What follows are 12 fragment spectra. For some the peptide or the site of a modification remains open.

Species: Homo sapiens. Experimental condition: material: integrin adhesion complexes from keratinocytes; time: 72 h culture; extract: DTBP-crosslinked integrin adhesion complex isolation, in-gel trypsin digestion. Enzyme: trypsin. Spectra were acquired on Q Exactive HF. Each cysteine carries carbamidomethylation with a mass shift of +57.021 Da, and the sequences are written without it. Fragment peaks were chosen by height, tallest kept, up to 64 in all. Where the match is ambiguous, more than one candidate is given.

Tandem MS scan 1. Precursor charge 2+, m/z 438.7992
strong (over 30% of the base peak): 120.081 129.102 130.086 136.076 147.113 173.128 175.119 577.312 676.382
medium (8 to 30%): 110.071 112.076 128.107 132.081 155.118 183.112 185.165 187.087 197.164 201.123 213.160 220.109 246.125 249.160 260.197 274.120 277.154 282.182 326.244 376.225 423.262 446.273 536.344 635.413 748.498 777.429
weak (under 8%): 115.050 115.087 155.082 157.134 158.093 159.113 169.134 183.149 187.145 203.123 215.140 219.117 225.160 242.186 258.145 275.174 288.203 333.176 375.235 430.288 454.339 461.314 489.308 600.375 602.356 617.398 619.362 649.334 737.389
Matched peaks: 147.113 is y1, 260.197 is y2, 423.262 is y3, 536.344 is y4, 635.413 is y5, 748.498 is y6, 242.186 is b2, 454.339 is b4, 617.398 is b5, 129.102 is y1-18, 130.086 is y1-17, 225.160 is b2-17, 600.375 is b5-17, 430.288 is parent-17^2+, 326.244 is int(LVL), 376.225 is int(VLY), 489.308 is int(LVLY), 136.076 is Y immonium
Peptide: KLVLYLK
Chance of being right: 0.99
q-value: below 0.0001 | Organism: Homo sapiens | Precursor neutral mass: 875.584 Da

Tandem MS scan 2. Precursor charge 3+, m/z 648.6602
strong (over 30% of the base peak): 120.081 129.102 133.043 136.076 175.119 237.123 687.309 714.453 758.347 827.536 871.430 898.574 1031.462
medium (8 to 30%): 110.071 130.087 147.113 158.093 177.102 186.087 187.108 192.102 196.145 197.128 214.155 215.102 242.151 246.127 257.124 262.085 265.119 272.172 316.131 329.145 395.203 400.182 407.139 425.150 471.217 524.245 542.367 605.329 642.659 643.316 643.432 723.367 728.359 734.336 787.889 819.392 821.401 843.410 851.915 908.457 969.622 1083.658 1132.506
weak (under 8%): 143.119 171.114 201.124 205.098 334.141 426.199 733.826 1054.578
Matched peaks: 175.119 is y1, 605.329 is y5, 821.401 is y7, 723.367 is y12^2+, 787.889 is y13^2+, 851.915 is y14^2+, 908.457 is y15^2+, 242.151 is b2, 158.093 is y1-17, 843.410 is y14-17^2+, 214.155 is a2, 642.659 is parent-18^3+
Peptide: QLQEERPELSESELTR
Chance of being right: 0.90
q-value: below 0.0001 | Organism: Homo sapiens | Precursor neutral mass: 1942.959 Da

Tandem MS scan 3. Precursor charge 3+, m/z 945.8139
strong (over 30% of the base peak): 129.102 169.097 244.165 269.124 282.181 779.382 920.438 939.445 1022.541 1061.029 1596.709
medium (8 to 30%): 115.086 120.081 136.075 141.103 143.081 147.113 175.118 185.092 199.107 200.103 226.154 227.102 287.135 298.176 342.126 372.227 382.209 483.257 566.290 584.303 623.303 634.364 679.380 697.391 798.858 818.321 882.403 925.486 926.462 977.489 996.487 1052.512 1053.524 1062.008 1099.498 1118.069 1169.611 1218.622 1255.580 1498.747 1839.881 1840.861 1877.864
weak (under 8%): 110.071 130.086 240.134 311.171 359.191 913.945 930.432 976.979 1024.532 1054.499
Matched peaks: 147.113 is y1, 244.165 is y2, 359.191 is y3, 634.364 is y5, 925.486 is y8, 1022.541 is y9, 1169.611 is y10, 1498.747 is y15, 1839.881 is y18, 920.438 is y18^2+, 976.979 is y19^2+, 1061.029 is y21^2+, 1218.622 is y24^2+, 143.081 is b2, 200.103 is b3, 287.135 is b4, 129.102 is y1-18, 130.086 is y1-17, 226.154 is y2-18, 1052.512 is y21-17^2+, 269.124 is b4-18, 382.209 is b5-18, 483.257 is b6-18, 584.303 is b7-18, 697.391 is b8-18, 115.086 is a2, 141.103 is int(PA-28), 169.097 is int(PA), 199.107 is int(PE-28), 227.102 is int(PE), 282.181 is int(LPA), 623.303 is int(PALPED), 110.071 is H immonium, 120.081 is F immonium, 977.489 is y19^2+ isotope
Peptide: AAGSITTLPALPEDGGSGAFPPGHFKDPK
Chance of being right: 0.99
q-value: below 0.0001 | Organism: Homo sapiens | Precursor neutral mass: 2834.420 Da

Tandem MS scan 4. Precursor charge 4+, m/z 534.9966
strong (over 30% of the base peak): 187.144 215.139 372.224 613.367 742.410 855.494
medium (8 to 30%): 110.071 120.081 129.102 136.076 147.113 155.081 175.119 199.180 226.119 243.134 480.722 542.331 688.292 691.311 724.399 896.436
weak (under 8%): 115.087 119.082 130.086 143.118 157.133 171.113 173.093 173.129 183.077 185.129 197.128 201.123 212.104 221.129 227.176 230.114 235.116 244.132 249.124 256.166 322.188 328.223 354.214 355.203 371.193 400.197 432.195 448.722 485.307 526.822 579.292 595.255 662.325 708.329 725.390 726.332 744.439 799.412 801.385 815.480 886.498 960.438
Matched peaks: 175.119 is y1, 322.188 is y2, 226.119 is y3^2+, 579.292 is y4, 726.332 is y5, 432.195 is y6^2+, 960.438 is y7, 480.722 is y7^2+, 662.325 is y5-64, 400.197 is y6-64^2+, 896.436 is y7-64, 448.722 is y7-64^2+, 183.077 is b2-18, 688.292 is b6-18, 801.385 is b7-18, 173.093 is a2, 110.071 is H immonium, 120.081 is F immonium
Peptide: EADFKDLETQPHM[+15.9949]QEFR
Chance of being right: 0.90
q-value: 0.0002 | Organism: Homo sapiens | Precursor neutral mass: 2135.957 Da

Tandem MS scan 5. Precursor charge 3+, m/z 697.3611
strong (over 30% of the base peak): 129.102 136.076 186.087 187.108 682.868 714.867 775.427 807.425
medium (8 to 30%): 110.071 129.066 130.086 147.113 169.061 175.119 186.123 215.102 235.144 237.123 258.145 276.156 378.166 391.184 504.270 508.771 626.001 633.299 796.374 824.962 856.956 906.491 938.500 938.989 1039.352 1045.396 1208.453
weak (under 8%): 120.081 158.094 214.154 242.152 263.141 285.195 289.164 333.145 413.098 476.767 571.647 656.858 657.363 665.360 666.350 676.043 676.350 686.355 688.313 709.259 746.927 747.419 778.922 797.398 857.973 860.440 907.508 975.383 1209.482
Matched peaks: 175.119 is y1, 860.440 is y7, 508.771 is y8^2+, 666.350 is y11^2+, 714.867 is y12^2+, 778.922 is y13^2+, 807.425 is y14^2+, 856.956 is y15^2+, 571.647 is y15^3+, 938.500 is y16^2+, 626.001 is y16^3+, 215.102 is b2, 378.166 is b3, 158.094 is y1-17, 476.767 is y8-64^2+, 682.868 is y12-64^2+, 775.427 is y14-64^2+, 824.962 is y15-64^2+, 906.491 is y16-64^2+, 187.108 is a2, 186.123 is int(GK), 214.154 is int(IQ-28), 235.144 is int(VY-28), 242.152 is int(IQ), 263.141 is int(VY), 285.195 is int(VGK), 136.076 is Y immonium
Peptide: DVYVGKPSLDRPIQAM[+15.9949]ER
Chance of being right: 0.99
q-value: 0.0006 | Organism: Homo sapiens | Precursor neutral mass: 2089.061 Da

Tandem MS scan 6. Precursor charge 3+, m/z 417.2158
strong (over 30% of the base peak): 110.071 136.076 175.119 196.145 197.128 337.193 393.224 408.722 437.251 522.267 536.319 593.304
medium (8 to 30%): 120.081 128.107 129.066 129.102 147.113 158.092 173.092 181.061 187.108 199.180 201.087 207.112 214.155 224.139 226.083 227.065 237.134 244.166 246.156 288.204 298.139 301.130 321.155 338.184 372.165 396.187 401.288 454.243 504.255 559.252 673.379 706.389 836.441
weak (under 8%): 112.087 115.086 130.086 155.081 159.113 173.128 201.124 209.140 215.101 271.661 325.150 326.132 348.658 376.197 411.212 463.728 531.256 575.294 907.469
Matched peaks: 175.119 is y1, 338.184 is y2, 437.251 is y3, 536.319 is y4, 673.379 is y5, 337.193 is y5^2+, 836.441 is y6, 454.243 is y7^2+, 158.092 is y1-17, 321.155 is y2-17, 226.083 is b2-18, 227.065 is b2-17, 325.150 is b3-18, 326.132 is b3-17, 396.187 is b4-18, 559.252 is b5-18, 348.658 is b6-18^2+, 411.212 is parent-18^3+, 187.108 is int(DV-28), 209.140 is int(HV-28), 215.101 is int(DV), 237.134 is int(HV), 301.130 is int(YH), 372.165 is int(AYH), 110.071 is H immonium, 112.087 is R-17 immonium, 136.076 is Y immonium
Peptide: QDVAYHVVYR
Chance of being right: 0.99
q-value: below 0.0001 | Organism: Homo sapiens | Precursor neutral mass: 1248.626 Da

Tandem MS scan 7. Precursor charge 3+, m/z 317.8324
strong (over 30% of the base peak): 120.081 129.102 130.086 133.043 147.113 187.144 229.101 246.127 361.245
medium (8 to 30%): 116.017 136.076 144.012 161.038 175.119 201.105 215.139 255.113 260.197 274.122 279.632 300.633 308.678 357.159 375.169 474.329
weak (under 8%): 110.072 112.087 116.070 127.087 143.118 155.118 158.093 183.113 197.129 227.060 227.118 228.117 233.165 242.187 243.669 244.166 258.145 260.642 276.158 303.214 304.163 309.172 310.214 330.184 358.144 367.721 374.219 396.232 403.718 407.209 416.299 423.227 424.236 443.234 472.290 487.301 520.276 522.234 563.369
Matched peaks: 175.119 is y1, 303.214 is y2, 416.299 is y3, 563.369 is y4, 367.721 is y6^2+, 396.232 is y7^2+, 158.093 is y1-17, 133.043 is a1, 112.087 is R-17 immonium, 120.081 is F immonium
Peptide: CGGNFLKR
Chance of being right: 0.90
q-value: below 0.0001 | Organism: Homo sapiens | Precursor neutral mass: 950.475 Da

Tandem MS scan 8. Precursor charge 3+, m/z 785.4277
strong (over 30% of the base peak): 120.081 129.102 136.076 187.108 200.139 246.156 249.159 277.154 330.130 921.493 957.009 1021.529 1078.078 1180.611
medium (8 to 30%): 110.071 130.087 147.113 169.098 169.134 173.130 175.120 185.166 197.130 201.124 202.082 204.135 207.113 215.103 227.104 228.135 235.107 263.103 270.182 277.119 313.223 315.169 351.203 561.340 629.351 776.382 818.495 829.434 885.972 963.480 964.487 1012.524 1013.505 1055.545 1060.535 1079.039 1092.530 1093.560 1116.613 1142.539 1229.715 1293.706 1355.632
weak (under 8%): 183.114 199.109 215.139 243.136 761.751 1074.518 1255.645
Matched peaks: 175.120 is y1, 246.156 is y2, 921.493 is y16^2+, 957.009 is y17^2+, 1021.529 is y18^2+, 761.751 is y20^3+, 313.223 is b3, 1012.524 is y18-18^2+, 120.081 is F immonium, 136.076 is Y immonium
Peptide: ALKEANGYVLFGKPM[+15.9949]VVQFAR
Chance of being right: 0.80
Could also be: AKLEANGYVLFGKPM[+15.9949]VVQFAR (0.05)
These differ by one swap of neighbours.
Precursor neutral mass: 2353.261 Da

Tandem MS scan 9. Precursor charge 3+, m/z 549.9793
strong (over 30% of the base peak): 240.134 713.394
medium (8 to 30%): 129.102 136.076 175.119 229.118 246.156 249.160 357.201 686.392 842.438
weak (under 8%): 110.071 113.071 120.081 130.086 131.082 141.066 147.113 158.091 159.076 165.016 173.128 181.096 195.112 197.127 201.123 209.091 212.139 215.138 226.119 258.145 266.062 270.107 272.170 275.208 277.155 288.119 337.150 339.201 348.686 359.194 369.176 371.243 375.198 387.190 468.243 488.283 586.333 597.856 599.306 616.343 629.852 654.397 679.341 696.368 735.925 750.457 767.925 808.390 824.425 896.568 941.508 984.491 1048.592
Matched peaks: 147.113 is y1, 275.208 is y2, 896.568 is y8, 586.333 is y11^2+, 629.852 is y12^2+, 686.392 is y13^2+, 767.925 is y14^2+, 277.155 is b2, 129.102 is y1-18, 130.086 is y1-17, 597.856 is y12-64^2+, 654.397 is y13-64^2+, 735.925 is y14-64^2+, 249.160 is a2, 136.076 is Y immonium
Peptide: IYISGM[+15.9949]APRPSLAKK
Chance of being right: 0.99
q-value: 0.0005 | Organism: Homo sapiens | Precursor neutral mass: 1646.916 Da

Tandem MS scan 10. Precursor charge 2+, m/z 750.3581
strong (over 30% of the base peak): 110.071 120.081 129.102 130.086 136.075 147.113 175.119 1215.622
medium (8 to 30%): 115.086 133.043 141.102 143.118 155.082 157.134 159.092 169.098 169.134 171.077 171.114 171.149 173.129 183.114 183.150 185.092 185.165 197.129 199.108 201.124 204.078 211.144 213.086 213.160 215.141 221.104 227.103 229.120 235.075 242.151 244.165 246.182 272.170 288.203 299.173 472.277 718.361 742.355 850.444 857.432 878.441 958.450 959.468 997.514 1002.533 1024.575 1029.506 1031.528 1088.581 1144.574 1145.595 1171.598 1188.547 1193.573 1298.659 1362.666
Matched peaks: 175.119 is y1, 850.444 is y7, 997.514 is y8, 1144.574 is y9, 1215.622 is y10, 1362.666 is y11, 1298.659 is y11-64, 221.104 is b2-64, 857.432 is b8-64, 718.361 is parent-64^2+, 110.071 is H immonium, 120.081 is F immonium
Peptide: HM[+15.9949]AFFGLTEFQR
Chance of being right: 0.99
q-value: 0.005 | Organism: Homo sapiens | Precursor neutral mass: 1498.702 Da

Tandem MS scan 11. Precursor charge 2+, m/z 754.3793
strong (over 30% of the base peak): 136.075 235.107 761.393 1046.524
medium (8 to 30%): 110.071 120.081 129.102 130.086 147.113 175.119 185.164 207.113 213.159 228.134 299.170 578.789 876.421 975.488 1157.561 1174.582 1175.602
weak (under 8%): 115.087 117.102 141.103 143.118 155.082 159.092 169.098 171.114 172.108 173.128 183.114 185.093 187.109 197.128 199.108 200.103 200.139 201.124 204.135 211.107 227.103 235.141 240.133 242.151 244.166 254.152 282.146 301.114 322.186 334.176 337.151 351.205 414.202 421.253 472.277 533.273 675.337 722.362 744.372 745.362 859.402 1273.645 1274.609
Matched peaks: nothing assigned
Peptide: unidentified
Precursor neutral mass: 1506.744 Da

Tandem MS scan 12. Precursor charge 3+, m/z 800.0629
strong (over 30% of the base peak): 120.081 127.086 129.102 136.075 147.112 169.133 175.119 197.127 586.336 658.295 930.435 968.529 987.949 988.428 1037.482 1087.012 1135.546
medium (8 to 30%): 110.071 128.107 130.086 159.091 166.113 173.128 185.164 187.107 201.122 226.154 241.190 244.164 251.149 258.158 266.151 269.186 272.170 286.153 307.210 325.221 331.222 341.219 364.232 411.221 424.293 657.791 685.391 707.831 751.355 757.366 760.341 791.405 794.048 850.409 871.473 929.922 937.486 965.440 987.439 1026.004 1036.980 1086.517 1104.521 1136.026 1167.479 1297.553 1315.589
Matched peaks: nothing assigned
Peptide: no confident match
Precursor neutral mass: 2397.167 Da